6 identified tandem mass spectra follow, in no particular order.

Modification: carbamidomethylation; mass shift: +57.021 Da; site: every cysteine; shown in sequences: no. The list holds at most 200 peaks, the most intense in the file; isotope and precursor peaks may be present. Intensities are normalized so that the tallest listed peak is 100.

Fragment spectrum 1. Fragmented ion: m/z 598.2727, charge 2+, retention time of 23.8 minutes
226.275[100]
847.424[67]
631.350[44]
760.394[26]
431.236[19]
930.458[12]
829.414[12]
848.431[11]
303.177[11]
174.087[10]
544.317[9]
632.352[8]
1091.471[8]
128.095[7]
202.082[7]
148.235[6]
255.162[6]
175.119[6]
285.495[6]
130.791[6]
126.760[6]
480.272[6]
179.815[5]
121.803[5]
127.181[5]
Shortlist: {"NSM[Oxidation]SESLQQR": 0.99}
What each peak is: 175.12 = y1, 303.18 = y2, 431.24 = y3, 544.32 = y4, 631.35 = y5, 760.39 = y6, 847.42 = y7, 202.08 = b2, 829.41 = y7-H2O, 930.46 = y8-CH4SO, 174.09 = a2, 632.35 = y5 13C, 848.43 = y7 13C

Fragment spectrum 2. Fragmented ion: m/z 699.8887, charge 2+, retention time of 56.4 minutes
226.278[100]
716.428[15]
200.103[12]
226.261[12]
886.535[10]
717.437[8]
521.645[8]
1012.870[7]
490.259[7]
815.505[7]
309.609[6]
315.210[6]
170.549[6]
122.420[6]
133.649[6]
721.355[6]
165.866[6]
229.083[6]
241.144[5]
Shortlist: {"AQNQAAVLLSAGQK": 0.90}
What each peak is: 490.26 = y5, 716.43 = y7, 815.51 = y8, 886.54 = y9, 200.10 = b2, 717.44 = y7 13C

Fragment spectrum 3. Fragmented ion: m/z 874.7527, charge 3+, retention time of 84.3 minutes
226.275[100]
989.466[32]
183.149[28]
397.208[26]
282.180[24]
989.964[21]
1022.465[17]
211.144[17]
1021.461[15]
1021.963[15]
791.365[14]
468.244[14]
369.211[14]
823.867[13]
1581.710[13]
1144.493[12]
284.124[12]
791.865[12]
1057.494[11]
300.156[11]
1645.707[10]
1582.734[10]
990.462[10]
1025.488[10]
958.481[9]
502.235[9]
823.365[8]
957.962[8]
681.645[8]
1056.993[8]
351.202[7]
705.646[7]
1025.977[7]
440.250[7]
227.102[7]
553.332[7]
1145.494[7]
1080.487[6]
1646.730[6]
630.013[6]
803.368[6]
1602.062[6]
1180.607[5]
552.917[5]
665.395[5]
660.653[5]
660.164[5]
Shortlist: {"ADLPIAPEGLPEM[Oxidation]KPEDM[Oxidation]QFFSK": 0.90}
What each peak is: 803.37 = y6, 1144.49 = y9, 1645.71 = y13, 823.37 = y13^2, 1021.46 = y17^2, 1056.99 = y18^2, 300.16 = b3, 397.21 = b4, 791.37 = y13-CH4SO^2, 989.47 = y17-CH4SO^2, 369.21 = a4, 791.87 = y13-CH4SO^2 13C, 823.87 = y13^2 13C, 989.96 = y17-CH4SO^2 13C, 990.46 = y17-CH4SO^2 13C2, 1021.96 = y17^2 13C, 1022.47 = y17^2 13C2, 1057.49 = y18^2 13C, 1145.49 = y9 13C

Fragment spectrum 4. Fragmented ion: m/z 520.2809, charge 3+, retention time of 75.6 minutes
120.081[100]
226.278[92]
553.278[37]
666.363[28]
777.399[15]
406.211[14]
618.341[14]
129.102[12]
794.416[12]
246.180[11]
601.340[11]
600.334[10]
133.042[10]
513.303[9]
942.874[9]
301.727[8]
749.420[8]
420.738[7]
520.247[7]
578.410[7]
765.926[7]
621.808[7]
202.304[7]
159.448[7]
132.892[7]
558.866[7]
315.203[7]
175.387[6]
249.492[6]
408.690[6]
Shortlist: {"KSTITSFQIFCVK": 0.99}
What each peak is: 246.18 = y2, 406.21 = y3, 553.28 = y4, 666.36 = y5, 794.42 = y6, 618.34 = b6, 129.10 = y1-H2O, 777.40 = y6-NH3, 513.30 = b5-H2O, 600.33 = b6-H2O, 120.08 = immonium F, 133.04 = immonium C(cam)

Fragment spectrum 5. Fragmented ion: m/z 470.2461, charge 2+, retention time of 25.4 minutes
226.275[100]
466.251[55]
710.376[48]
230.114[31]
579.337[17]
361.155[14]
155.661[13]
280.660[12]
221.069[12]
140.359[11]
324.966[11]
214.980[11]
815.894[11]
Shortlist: {"TQMIPGHR": 0.90}
What each peak is: 466.25 = y4, 579.34 = y5, 710.38 = y6, 230.11 = b2, 361.16 = b3

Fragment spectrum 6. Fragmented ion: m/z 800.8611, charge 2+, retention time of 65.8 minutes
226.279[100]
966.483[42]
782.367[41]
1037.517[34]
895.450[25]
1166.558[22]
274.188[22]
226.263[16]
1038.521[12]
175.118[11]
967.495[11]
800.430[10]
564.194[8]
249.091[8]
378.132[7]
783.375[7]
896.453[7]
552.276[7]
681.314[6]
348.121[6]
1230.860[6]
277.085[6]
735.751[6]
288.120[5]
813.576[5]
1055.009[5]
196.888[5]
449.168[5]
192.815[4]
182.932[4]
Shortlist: {"ADTM[Oxidation]EAALTEYDVR": 0.99}
What each peak is: 175.12 = y1, 274.19 = y2, 552.28 = y4, 681.31 = y5, 782.37 = y6, 895.45 = y7, 966.48 = y8, 1037.52 = y9, 1166.56 = y10, 288.12 = b3, 564.19 = b5, 249.09 = int. TM[Oxidation], 277.09 = int. M[Oxidation]E, 348.12 = int. M[Oxidation]EA, 378.13 = int. TM[Oxidation]E, 449.17 = int. TM[Oxidation]EA, 783.38 = y6 13C, 896.45 = y7 13C, 1038.52 = y9 13C

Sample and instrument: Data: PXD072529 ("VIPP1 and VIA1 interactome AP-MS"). The study's record names Synechocystis sp. PCC 6803 and Chlamydomonas reinhardtii. Sample details: extract: co-immunoprecipitation eluate, in-gel trypsin digest. Proteins were cut into peptides with trypsin. The technique used to fragment the peptides was HCD.